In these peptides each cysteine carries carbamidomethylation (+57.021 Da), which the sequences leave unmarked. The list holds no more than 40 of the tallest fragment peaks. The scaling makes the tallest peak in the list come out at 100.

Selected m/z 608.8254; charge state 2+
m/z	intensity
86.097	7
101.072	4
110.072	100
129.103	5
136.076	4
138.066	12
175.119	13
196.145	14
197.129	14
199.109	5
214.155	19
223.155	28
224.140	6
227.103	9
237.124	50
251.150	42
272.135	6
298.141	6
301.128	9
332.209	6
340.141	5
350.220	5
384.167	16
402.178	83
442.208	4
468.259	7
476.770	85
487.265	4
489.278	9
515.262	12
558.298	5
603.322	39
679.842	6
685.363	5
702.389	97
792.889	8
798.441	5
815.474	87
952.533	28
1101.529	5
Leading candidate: TYHLVNSINR (confidence 99%)
Chemical formula: C53H85N17O16; Calculated mass: 1215.6360 Da; Share of listed intensity explained: 85%; Cleavages seen: 7 of 9; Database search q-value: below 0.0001; Taxon: Paracoccus denitrificans; Precursor neutral mass: 1215.636 Da
Assignments: Imm-L/I 86.097 | Imm-H 110.072 | Imm-Y 136.076 | y1 175.119 | internal HL-CO 223.155 | a2 237.124 | internal HL 251.150 | y2-NH3 272.135 | internal YH 301.128 | internal HLV 350.220 | b3-H2O 384.167 | b3 402.178 | y8-NH3++ 468.259 | y8++ 476.770 | a4 487.265 | y4 489.278 | b4 515.262 | y9++ 558.298 | y5 603.322 | y6-NH3 685.363 | y6 702.389 | y7-NH3 798.441 | y7 815.474 | y8 952.533

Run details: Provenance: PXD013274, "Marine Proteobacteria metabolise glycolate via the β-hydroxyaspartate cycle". Taxonomy: Paracoccus denitrificans PD1222. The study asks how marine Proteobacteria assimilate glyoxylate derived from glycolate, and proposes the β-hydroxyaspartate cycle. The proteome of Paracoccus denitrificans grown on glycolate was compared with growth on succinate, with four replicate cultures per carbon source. Sample details: strain: PD1222; material: cells; time: mid-exponential phase; extract: SDS lysate, tryptic peptides (SP3). The proteins were cleaved with trypsin. The instrument in this experiment was Q Exactive.